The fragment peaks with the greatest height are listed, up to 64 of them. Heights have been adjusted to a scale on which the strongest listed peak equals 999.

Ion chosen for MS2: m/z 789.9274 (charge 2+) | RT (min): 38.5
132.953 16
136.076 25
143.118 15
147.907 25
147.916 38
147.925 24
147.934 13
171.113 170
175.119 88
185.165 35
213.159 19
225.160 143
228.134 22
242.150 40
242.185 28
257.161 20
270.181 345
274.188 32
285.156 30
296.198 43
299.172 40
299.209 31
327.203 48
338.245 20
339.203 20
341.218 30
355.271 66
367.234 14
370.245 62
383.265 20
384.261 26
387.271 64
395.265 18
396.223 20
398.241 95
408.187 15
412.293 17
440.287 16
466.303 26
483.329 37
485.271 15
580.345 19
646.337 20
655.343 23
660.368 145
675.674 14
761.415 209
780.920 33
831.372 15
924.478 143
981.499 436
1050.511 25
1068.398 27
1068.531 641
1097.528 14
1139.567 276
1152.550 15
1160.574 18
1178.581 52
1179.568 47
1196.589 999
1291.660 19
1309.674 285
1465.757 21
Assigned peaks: {"175.12": "y1 +R", "274.19": "y2 +V", "387.27": "y3 +I", "660.37": "y6 +GSE", "761.42": "y7 +T", "924.48": "y8 +Y", "981.50": "y9 +G", "1068.53": "y10 +S", "1139.57": "y11 +A", "1196.59": "y12 +G", "1309.67": "y13 +L", "655.34": "y13++", "1465.76": "y15 +GV", "171.11": "b2 +IG", "270.18": "b3 +V", "383.27": "b4 +L", "440.29": "b5 +G", "257.16": "y2-NH3", "370.25": "y3-NH3", "1178.58": "y12-H2O", "1179.57": "y12-NH3", "1291.66": "y13-H2O", "646.34": "y13-H2O++", "580.35": "b7-H2O", "143.12": "a2", "242.19": "a3", "355.27": "a4", "412.29": "a5", "780.92": "precursor-H2O++", "185.17": "internal VL-CO", "213.16": "internal VL", "242.15": "internal LGA", "327.20": "internal GVLG", "341.22": "internal VLGA", "136.08": "Y immonium"}
Best match: IGVLGASGYTGSEIVR
Estimated confidence: near certain
Monoisotopic mass: 1577.8413 Da
Mass error: -0.7 ppm
Matched intensity: 84%
Bonds covered: 13 of 15
Source protein: Probable N-acetyl-gamma-glutamyl-phosphate reductase, chloroplastic (BVRB_014940, A0A0J8B4P4)
Protein positions: 56-71
Organism: Beta vulgaris
Neutral mass: 1577.840 Da
Order not shown by the fragments: G11-E13

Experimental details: Protein cleavage by trypsin. The instrument was Orbitrap Fusion, and the fragmentation method was HCD.